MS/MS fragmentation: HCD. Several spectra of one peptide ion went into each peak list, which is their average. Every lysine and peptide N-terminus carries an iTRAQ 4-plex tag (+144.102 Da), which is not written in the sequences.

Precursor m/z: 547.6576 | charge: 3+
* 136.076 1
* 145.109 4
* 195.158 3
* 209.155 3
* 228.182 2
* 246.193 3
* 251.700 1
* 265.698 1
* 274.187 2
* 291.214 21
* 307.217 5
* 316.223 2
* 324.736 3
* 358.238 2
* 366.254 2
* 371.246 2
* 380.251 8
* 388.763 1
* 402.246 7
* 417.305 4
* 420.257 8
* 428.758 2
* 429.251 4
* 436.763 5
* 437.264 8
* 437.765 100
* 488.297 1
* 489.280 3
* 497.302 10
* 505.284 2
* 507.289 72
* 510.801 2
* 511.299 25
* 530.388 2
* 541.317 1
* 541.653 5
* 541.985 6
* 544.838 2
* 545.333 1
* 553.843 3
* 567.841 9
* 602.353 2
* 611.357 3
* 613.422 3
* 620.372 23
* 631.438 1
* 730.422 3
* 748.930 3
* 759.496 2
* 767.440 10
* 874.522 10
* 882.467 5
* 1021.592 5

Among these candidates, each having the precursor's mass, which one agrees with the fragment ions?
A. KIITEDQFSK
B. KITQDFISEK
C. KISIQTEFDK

B = KITQDFISEK. The matched b and y ions number 5 for A, 20 for B and 6 for C.

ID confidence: 99%
What each peak is:
tag ion	145.109
b1++	209.155
b2++	265.698
y1-NH3	274.187
y1	291.214
b3-H2O++	307.217
b3++	316.223
b4-H2O++	371.246
b4++	380.251
y2-H2O	402.246
b1	417.305
y2	420.257
b5-H2O++	428.758
b5-NH3++	429.251
b5++	437.765
y3-H2O	489.280
y3	507.289
b6++	511.299
b2	530.388
precursor-H2O+++	541.653
precursor-NH3+++	541.985
b7++	567.841
y4-H2O	602.353
b8++	611.357
b3-H2O	613.422
y4	620.372
b3	631.438
b4	759.496
y5	767.440
b5	874.522
y6	882.467
b6	1021.592